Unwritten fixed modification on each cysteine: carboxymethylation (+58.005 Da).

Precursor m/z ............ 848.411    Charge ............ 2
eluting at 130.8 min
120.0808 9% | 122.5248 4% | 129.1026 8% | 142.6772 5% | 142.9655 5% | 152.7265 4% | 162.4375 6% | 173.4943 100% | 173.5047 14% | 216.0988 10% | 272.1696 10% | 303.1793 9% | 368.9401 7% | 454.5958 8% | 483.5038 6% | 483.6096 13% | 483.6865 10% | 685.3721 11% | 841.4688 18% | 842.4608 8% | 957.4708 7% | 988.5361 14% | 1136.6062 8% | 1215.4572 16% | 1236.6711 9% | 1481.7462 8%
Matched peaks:
* 272.1696 = y_2
* 685.3721 = y_5
* 841.4688 = y_7
* 988.5361 = y_8
* 1236.6711 = y_10
* 216.0988 = b_2
* 120.0808 = Imm-F
Putative peptide: NTDETFFGVQWVRP
How sure: 90%
Next best: n/a
Mods: none
Elemental formula: C78H110N20O23
Intensity explained: 24%
Cleavages seen: 6 of 13

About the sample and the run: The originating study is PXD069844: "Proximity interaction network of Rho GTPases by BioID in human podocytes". Material from Homo sapiens was analysed. Sample conditions: material: immortalized podocytes, streptavidin pulldown; treatment: BioID bait Cdc42; genotype: wild type. The protein sample was treated with trypsin for digestion. Spectrometer: Orbitrap Fusion.